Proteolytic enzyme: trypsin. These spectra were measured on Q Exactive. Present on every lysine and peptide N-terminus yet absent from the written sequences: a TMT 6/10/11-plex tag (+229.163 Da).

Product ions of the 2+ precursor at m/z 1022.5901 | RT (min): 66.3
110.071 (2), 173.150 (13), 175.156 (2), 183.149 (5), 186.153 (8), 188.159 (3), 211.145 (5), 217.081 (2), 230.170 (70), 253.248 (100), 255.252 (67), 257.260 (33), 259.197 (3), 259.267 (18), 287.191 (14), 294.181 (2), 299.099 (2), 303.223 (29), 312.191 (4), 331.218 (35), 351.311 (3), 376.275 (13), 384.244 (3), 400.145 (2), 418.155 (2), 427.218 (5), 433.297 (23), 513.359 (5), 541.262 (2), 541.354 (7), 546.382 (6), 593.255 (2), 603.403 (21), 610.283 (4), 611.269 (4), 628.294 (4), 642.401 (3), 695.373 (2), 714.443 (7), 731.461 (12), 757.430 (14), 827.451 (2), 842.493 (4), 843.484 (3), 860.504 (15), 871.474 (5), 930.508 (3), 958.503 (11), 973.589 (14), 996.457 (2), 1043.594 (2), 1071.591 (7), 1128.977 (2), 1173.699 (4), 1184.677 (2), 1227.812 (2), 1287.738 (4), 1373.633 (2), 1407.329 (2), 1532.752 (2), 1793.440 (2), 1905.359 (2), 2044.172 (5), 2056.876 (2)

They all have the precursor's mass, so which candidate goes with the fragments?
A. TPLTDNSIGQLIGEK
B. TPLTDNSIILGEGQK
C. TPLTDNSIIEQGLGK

TPLTDNSIIEQGLGK, choice C.

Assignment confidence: 99%
Explained peaks: 230.170 (intact tag), 294.181 (int. PLT-18), 303.223 (a1), 312.191 (int. PLT), 331.218 (b1), 376.275 (y1), 418.155 (int. TDNS), 427.218 (int. PLTD), 433.297 (y2), 513.359 (a3), 541.262 (int. PLTDN), 541.354 (b3), 546.382 (y3), 603.403 (y4), 628.294 (int. PLTDNS), 642.401 (b4), 731.461 (y5), 757.430 (b5), 842.493 (y6-18), 843.484 (y6-17), 860.504 (y6), 871.474 (b6), 930.508 (a7), 958.503 (b7), 973.589 (y7), 1043.594 (a8), 1071.591 (b8), 1173.699 (y9), 1184.677 (b9), 1287.738 (y10), 2044.172 (p)